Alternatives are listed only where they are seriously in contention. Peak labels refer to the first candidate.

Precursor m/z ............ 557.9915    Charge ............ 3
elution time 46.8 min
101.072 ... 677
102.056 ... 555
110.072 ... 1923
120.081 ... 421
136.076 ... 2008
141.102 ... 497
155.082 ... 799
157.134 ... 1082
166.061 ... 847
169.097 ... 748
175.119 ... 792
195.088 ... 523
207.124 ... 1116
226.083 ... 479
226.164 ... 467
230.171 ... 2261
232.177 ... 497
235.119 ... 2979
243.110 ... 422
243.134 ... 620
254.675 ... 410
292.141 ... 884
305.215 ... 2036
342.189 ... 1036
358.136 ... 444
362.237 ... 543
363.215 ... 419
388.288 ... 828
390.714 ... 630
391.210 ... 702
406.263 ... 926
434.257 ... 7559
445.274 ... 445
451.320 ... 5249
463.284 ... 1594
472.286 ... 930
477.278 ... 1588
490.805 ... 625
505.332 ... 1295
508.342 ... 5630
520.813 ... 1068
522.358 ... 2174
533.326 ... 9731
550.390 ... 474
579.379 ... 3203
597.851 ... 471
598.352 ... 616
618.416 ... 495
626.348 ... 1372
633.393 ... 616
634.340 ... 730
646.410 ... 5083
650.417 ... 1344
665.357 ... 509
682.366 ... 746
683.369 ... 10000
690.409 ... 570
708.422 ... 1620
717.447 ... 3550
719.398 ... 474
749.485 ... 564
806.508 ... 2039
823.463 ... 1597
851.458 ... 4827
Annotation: {"102.056": "immonium E", "136.076": "immonium Y", "226.164": "y1++", "254.675": "y2++", "305.215": "whole tag", "362.237": "b1", "445.274": "b2-H2O", "451.320": "y1", "463.284": "b2", "508.342": "y2", "579.379": "y3", "598.352": "a3", "626.348": "b3", "665.357": "b4-H2O", "683.369": "b4", "690.409": "y4-H2O", "708.422": "y4", "823.463": "a6", "851.458": "b6"}
Best candidate: (tmtpro)-GTYGPAIEAGK(tmtpro)
Confidence: 0.99
Molecular formula: C63[13C]14H124N14[15N]4O22
Observed mass: 1670.953 Da
Likely co-fragmented peptide: (tmtpro)-EVIAINQDPHGVQAK(tmtpro) (4+, m/z 557.57): y2 522.358, b2 533.326, b3 646.410, y3 650.417, b4 717.447, y4 749.485, y5 806.508

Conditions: The sample was prepared from Arabidopsis thaliana. Sample conditions: material: seedlings; medium: MS solid medium. The protease here was trypsin. Instrument: Q Exactive HF (fragmentation by HCD).